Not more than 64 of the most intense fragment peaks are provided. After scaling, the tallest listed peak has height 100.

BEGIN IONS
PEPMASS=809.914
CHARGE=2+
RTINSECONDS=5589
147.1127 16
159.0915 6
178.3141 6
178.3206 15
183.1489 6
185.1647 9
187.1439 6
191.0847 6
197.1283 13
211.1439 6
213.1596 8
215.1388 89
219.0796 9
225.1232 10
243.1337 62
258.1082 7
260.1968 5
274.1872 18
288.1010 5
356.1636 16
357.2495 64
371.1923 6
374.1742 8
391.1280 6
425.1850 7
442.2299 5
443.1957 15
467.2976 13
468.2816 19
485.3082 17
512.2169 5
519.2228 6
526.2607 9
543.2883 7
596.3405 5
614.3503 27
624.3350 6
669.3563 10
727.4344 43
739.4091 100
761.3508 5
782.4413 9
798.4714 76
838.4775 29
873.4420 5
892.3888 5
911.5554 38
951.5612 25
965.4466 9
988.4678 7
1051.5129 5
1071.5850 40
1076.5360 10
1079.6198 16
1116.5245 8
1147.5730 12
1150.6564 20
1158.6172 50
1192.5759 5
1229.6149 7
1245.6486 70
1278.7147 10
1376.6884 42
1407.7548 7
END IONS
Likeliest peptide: EIMSSC[+57.0215]LALEQPLK (confidence 99%)
Chemical formula: C69H119N17O23S2
Monoisotopic mass: 1617.8106 Da
Bond coverage: 12 of 13
Precursor neutral mass: 1617.813 Da
Order taken from the database: E1-I2
Assignments: 215.1388 a2, 798.4714 y7, 1245.6486 y11, 357.2495 y3, 243.1337 b2, 1158.6172 y10, 727.4344 y6, 1376.6884 y12, 1071.5850 y9, 911.5554 y8, 614.3503 y5, 468.2816 y4-NH3, 485.3082 y4, 147.1127 y1, 356.1636 b3-H2O, 443.1957 b4-H2O, 467.2976 y4-H2O, 225.1232 b2-H2O, 219.0796 int. MS, 374.1742 b3, 258.1082 int. EQ, 191.0847 int. MS-CO, 183.1489 int. PL-CO, 211.1439 int. PL, 371.1923 int. LEQ, 260.1968 y2, 596.3405 y5-H2O, 442.2299 int. ALEQ, 892.3888 b8

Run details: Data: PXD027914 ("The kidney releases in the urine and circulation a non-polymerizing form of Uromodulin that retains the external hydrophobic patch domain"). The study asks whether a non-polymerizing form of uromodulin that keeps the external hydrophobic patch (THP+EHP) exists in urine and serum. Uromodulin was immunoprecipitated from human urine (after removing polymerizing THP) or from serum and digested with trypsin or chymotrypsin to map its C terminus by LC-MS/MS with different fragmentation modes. Protease: trypsin. Fragmented using HCD.